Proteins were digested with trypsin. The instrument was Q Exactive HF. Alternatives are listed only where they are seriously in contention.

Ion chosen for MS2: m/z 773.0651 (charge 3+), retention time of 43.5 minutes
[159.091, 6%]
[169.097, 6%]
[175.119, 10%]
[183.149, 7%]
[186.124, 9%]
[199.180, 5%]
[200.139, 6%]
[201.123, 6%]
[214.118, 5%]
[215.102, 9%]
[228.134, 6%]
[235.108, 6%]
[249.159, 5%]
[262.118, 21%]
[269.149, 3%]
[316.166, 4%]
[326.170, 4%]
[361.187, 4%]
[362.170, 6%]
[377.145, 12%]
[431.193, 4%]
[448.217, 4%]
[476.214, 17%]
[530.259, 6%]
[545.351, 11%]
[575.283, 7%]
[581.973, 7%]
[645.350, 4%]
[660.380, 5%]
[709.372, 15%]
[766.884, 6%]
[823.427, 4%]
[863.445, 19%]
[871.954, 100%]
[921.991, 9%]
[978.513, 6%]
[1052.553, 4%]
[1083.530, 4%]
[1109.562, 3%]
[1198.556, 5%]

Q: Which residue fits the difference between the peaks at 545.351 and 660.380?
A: The match is aspartate (D): gap 115.029, residue mass 115.027.

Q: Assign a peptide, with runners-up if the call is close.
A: VDFNVPLDENGKITDDTRIR 0.99

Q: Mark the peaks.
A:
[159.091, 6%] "?"
[169.097, 6%] "?"
[175.119, 10%] "y1"
[183.149, 7%] "?"
[186.124, 9%] "internal-GK"
[199.180, 5%] "?"
[200.139, 6%] "?"
[201.123, 6%] "?"
[214.118, 5%] "internal-NV"
[215.102, 9%] "b2"
[228.134, 6%] "?"
[235.108, 6%] "?"
[249.159, 5%] "?"
[262.118, 21%] "internal-FN"
[269.149, 3%] "?"
[316.166, 4%] "?"
[326.170, 4%] "internal-PLD"
[361.187, 4%] "internal-FNV"
[362.170, 6%] "b3"
[377.145, 12%] "internal-DFN"
[431.193, 4%] "?"
[448.217, 4%] "a4"
[476.214, 17%] "b4"
[530.259, 6%] "?"
[545.351, 11%] "y4"
[575.283, 7%] "b5"
[581.973, 7%] "?"
[645.350, 4%] "?"
[660.380, 5%] "y5"
[709.372, 15%] "y12++"
[766.884, 6%] "y13++"
[823.427, 4%] "y14++"
[863.445, 19%] "y15-NH3++"
[871.954, 100%] "y15++"
[921.991, 9%] "?"
[978.513, 6%] "y17++"
[1052.553, 4%] "?"
[1083.530, 4%] "?"
[1109.562, 3%] "y19++"
[1198.556, 5%] "?"

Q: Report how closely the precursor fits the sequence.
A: Calc. m/z 773.0643, error +1.1 ppm.

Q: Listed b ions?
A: b2, b3, b4 and b5.

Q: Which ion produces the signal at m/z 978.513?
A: m/z 978.513 is labelled y17++, which refers to the last 17 residues (NVPLDENGKITDDTRIR), charge 2+.

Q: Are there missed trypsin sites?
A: 2, located after K12 and R18.